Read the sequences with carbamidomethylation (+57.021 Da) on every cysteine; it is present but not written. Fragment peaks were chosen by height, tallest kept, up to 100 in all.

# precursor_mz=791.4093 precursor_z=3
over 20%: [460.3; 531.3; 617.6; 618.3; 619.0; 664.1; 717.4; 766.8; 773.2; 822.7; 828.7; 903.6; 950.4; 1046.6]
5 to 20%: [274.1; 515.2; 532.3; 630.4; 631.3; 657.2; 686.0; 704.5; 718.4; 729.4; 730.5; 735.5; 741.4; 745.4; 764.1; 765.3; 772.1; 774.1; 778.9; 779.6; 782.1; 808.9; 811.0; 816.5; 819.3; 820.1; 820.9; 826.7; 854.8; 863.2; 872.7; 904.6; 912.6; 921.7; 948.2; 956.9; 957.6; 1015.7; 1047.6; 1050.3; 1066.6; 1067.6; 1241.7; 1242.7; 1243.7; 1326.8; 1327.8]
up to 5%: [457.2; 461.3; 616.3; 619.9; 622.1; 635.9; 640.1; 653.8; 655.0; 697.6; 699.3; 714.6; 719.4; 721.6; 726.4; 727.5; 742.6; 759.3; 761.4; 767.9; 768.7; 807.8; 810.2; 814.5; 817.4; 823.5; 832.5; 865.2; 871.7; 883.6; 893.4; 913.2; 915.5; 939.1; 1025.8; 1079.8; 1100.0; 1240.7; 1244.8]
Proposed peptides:
1. LTKPSTTPGYPYYSVSVAGEVR	very strong, 99%
Modified residues: none | Chemical formula: C108H166N26O34 | Calculated monoisotopic mass: 2371.2060 Da | Precursor mass error: +0.0 ppm | Matched intensity: 45% | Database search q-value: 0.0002 | Precursor neutral mass: 2371.206 Da
Ion assignments: y4 = 460.3, y4 iso1 = 461.3, y5 = 531.3, y5 iso1 = 532.3, y6 = 630.4, y6 iso1 = 631.3, b12^2 = 653.8, y12^2 = 664.1, y7 = 717.4, y7 iso1 = 718.4, b7 = 729.4, b7 iso1 = 730.5, b13^2 = 735.5, y13^2 = 745.4, y8 = 816.5, y8 iso1 = 817.4, y15^2 = 822.7, b15^2 = 828.7, b16-H2O^2 = 863.2, b9 = 883.6, y9 = 903.6, y9 iso1 = 904.6, b17-H2O^2 = 912.6, b17^2 = 921.7, b18-H2O^2 = 948.2, b18^2 = 956.9, y19^2 = 1015.7, b10 = 1046.6, b10 iso1 = 1047.6, b20^2 = 1050.3, y10 = 1066.6, y10 iso1 = 1067.6, y12 = 1326.8, y12 iso1 = 1327.8

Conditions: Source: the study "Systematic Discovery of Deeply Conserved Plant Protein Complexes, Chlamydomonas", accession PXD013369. Source species: Chlamydomonas reinhardtii. Sample details: run type: fraction series; strain: UTEX 2337 (cell wall-less); material: whole cells; extract: nuclear extract (CelLytic PN kit); method: size exclusion fractionation (BioSep-SEC-s4000), Orbitrap Fusion; fraction: 27. The digestion used trypsin. Fragments were measured at unit resolution, so match them within 0.5 m/z.